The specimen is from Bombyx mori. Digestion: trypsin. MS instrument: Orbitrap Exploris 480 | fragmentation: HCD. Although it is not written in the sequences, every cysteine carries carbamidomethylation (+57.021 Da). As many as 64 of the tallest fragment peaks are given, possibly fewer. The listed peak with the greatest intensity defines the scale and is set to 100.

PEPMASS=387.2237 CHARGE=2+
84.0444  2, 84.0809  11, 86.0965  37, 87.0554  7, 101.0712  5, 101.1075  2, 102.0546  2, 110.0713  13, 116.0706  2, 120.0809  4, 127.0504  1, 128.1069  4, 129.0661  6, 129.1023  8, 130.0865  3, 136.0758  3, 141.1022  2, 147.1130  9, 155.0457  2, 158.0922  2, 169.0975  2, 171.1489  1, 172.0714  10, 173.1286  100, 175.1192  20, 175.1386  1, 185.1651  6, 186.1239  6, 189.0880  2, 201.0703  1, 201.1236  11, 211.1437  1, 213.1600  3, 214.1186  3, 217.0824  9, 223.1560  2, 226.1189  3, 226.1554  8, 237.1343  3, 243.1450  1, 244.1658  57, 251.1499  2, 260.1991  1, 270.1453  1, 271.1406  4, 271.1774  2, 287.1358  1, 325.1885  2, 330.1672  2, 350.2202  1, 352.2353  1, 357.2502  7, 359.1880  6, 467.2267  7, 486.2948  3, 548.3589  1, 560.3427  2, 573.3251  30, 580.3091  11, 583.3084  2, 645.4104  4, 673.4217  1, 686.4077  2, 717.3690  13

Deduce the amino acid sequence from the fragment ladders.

Precursor (2+) at m/z 387.2237: neutral mass 772.433 Da.

Starting from water plus a proton (19.018), the y series reads from the C-terminus:
y1 147.1130: +128.0952 = K
y2 244.1658: +97.0528 = P
y3 357.2502: +113.0844 = L/I
y4 486.2948: +129.0446 = E
y5 573.3251: +87.0303 = S
y6 686.4077: +113.0826 = L/I
Delta mass, final y ion to intact peptide (MH+): 87.03 = S

Peptide: SLSELPK | calculated mass: 772.433 Da. Note that the steps do not separate L from I.

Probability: 98%
Matched peaks:
- 147.1130: y1
- 244.1658: y2
- 357.2502: y3
- 486.2948: y4
- 573.3251: y5
- 686.4077: y6
- 201.1236: b2
- 129.1023: y1-H2O
- 130.0865: y1-NH3
- 226.1554: y2-H2O
- 270.1453: b3-H2O
- 173.1286: a2
- 189.0880: int. SE-CO
- 211.1437: int. LP
- 217.0824: int. SE
- 330.1672: int. LSE
- 84.0444: immonium E-H2O
- 84.0809: immonium K-NH3
- 86.0965: immonium L/I
- 101.1075: immonium K
- 102.0546: immonium E